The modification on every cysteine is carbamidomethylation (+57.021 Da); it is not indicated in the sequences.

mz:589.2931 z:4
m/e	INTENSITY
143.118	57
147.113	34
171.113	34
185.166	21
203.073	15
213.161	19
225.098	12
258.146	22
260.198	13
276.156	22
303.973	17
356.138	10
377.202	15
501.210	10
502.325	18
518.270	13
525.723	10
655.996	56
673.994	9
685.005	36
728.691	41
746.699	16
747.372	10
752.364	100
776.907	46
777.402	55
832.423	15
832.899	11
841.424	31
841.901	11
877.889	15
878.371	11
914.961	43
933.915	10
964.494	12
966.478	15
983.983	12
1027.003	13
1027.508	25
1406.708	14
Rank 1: VAMSHFEPNEYIRYDLLEK - 0.99
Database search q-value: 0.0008
Protein match: Aconitate hydratase, mitochondrial (ACO2, P20004)
Position in protein: 32-50
Organism: Bos taurus
Fragment matches:
* 147.113 = y1
* 276.156 = y2
* 502.325 = y4
* 776.907 = y12^2
* 518.270 = y12^3
* 841.424 = y13^2
* 914.961 = y14^2
* 655.996 = y15^3
* 1027.003 = y16^2
* 685.005 = y16^3
* 728.691 = y17^3
* 752.364 = y18^3
* 171.113 = b2
* 258.146 = y2-H2O
* 832.423 = y13-H2O^2
* 143.118 = a2
* 225.098 = int SH
* 356.138 = int MSH
* 501.210 = int SHFE
* 777.402 = y12^2 13C
* 1027.508 = y16^2 13C

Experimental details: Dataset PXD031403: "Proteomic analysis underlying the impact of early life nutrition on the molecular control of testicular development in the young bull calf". Sample: Bos taurus. Testis tissue homogenized, digested with PreOmics iST kit; label-free DDA on Q Exactive HF-X with M-Class UPLC, C18 column, 85 min gradient. Experimental condition: material: testes parenchyma. Digestion of the proteins employed trypsin. For these spectra the fragmentation method was HCD.